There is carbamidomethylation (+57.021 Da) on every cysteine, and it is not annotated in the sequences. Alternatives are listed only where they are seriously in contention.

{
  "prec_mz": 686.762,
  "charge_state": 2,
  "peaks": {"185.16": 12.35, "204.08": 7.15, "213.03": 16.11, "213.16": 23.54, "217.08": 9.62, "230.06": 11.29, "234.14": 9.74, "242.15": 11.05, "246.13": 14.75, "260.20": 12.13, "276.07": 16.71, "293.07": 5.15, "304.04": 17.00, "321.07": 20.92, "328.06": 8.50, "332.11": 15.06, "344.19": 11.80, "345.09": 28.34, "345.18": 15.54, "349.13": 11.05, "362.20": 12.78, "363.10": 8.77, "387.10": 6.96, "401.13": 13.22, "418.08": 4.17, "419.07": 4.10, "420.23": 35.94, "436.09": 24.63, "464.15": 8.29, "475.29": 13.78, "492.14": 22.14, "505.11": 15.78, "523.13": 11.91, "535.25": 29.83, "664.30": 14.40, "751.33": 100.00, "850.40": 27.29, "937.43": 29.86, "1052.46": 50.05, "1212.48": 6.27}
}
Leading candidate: CCDSVSEDCIK, firm, 99%
PTMs: only the fixed ones
Formula: C51H85N15O23S3
Matched intensity: 66%
Bond coverage: 9 of 10
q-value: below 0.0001
Source protein: Vitamin D-binding protein (GC, Q3MHN5)
Position in protein: 265-275
Measured neutral mass: 1371.509 Da
Order taken from the database: I10-K11
Matched peaks: {"751.33": "y6", "1052.46": "y9", "420.23": "y3", "937.43": "y8", "535.25": "y4", "345.09": "int CDS-H2O", "850.40": "y7", "436.09": "b3", "492.14": "int SEDC", "321.07": "b2", "505.11": "b4-H2O", "332.11": "int SED", "664.30": "y5", "260.20": "y2", "523.13": "b4", "217.08": "int SE", "363.10": "int CDS", "1212.48": "y10", "293.07": "a2", "418.08": "b3-H2O"}

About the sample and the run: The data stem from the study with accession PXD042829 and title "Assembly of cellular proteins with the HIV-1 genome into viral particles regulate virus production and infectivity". Organism: Homo sapiens. The sample: strain: SupT1; material: Flag immunoprecipitate from cell lysate. The proteins had been digested by trypsin. Analysis was carried out on Q Exactive. Processing: isotope clusters collapsed and converted to charge 1; other peaks left as measured.